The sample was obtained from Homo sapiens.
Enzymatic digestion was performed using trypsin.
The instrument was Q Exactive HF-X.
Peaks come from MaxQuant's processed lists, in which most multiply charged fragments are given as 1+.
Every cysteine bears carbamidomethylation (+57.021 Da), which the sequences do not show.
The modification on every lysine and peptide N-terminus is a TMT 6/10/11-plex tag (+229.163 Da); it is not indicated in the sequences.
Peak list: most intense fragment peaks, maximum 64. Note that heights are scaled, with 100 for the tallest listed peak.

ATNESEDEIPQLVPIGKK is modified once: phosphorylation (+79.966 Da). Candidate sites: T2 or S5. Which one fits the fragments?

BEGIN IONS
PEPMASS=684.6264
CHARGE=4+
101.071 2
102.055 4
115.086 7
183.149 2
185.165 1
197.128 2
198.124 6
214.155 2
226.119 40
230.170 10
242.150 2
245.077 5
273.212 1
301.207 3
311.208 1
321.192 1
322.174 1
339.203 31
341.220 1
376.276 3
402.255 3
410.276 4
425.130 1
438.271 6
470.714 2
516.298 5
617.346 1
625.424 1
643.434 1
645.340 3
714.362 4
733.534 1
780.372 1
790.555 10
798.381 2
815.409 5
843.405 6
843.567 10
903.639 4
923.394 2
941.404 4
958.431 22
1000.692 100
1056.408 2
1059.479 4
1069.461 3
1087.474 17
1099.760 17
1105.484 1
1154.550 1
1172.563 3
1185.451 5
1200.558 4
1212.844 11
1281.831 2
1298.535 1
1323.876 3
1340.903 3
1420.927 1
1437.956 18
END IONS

S5 fits b2 at 402.255, b3 at 516.298 and b4 at 645.340; the alternative, T2, fails to. The modification is on S5: ATNES[Phospho]EDEIPQLVPIGKK.

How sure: confident, 99%
What each peak is:
Q immonium	101.07
E immonium	102.06
internal-VP	197.13
internal-PQ-CO	198.12
internal-QL-CO	214.16
internal-PQ	226.12
whole tag	230.17
internal-QL	242.15
internal-ED	245.08
a1	273.21
b1	301.21
internal-IPQ	339.20
internal-QLV	341.22
y1	376.28
b2	402.26
internal-PQLV	438.27
b3	516.30
a4	617.35
internal-PIGK	625.42
b4	645.34
b5-H3PO4	714.36
y2	733.53
y3	790.56
b6-H3PO4	843.41
y4	903.64
b7-H3PO4	958.43
y5	1000.69
b7	1056.41
b8-H3PO4	1087.47
y6	1099.76
b8	1185.45
b9-H3PO4	1200.56
y7	1212.84
b9	1298.54
y8-NH3	1323.88
y8	1340.90
y9-NH3	1420.93
y9	1437.96